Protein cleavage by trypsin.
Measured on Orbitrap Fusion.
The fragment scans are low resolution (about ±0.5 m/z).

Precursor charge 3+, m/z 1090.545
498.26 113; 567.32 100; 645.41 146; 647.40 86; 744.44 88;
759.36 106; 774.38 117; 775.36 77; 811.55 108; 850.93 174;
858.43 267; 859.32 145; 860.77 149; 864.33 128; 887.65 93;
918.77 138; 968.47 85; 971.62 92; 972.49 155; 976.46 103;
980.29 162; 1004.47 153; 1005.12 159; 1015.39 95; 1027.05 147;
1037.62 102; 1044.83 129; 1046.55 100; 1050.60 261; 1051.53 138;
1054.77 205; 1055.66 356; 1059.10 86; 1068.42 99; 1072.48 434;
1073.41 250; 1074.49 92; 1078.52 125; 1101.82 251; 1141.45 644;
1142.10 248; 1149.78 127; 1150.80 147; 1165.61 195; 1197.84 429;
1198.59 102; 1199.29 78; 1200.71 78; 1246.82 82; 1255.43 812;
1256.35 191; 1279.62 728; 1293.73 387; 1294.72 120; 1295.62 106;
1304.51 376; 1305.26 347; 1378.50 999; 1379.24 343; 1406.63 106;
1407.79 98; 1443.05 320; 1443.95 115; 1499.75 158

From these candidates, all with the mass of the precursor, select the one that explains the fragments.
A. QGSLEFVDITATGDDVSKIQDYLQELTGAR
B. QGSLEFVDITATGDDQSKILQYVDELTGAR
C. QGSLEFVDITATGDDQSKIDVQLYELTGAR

Choice A (QGSLEFVDITATGDDVSKIQDYLQELTGAR).

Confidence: very high, 99%
Peak identities: 1378.50 y25++, 1255.43 y23++, 1141.45 y21++, 1072.48 b10-H2O+, 1197.84 y22++, 1293.73 y11+, 1304.51 y24++, 1443.05 y26++, 858.43 b8-H2O+, 1050.60 y9+, 1073.41 b10-H2O+ isotope, 1165.61 y10+, 1499.75 y27++, 972.49 b9-NH3+, 1004.47 y18++, 859.32 b8-H2O+ isotope, 1051.53 y9+ isotope, 918.77 y16++, 1294.72 y11+ isotope, 774.38 y7+, 498.26 b5-NH3+, 811.55 y14++, 1406.63 y12+, 976.46 y17++, 1407.79 y12+ isotope, 887.65 y8+, 971.62 b9-H2O+, 744.44 b7-NH3+, 647.40 y11++